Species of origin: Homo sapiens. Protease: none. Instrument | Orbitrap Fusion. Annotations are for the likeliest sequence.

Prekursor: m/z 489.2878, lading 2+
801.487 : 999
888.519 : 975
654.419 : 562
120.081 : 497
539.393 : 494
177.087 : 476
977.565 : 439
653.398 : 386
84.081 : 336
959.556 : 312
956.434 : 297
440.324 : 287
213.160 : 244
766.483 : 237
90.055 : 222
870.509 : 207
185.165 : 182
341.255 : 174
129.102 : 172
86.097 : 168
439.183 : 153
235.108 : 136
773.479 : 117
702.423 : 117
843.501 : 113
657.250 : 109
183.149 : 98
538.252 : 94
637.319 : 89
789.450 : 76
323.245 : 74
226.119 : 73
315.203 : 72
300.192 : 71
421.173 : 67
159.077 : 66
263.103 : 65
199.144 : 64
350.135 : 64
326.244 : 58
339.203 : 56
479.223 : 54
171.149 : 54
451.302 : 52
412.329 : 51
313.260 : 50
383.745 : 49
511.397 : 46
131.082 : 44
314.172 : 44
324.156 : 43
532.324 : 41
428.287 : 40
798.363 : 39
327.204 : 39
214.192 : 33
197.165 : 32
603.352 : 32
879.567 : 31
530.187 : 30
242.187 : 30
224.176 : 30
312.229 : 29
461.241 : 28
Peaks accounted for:
mz,ion
84.081,imm. K-17
86.097,imm. L/I
90.055,y1
120.081,imm. F
159.077,y2-18
171.149,int VV-28
177.087,y2
185.165,int LV-28
199.144,int VV
213.160,int LV
214.192,a2
224.176,b2-18
235.108,int FS
242.187,b2
263.103,int DF
312.229,int LVV
313.260,a3
314.172,int VVD
323.245,b3-18
324.156,y3
341.255,b3
350.135,int DFS
412.329,a4
421.173,y4-18
439.183,y4
440.324,b4
461.241,int VVDF
511.397,a5
538.252,y5
539.393,b5
637.319,y6
654.419,b6
801.487,b7
870.509,b8-18
888.519,b8
977.565,precursor
Matches: {"KLVVVDFSA": "high"}
Chemical formula: C46H76N10O13 | Error: +1.8 ppm | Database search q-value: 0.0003 | Observed mass: 976.561 Da | Order not fixed by the main ion series: K1-L2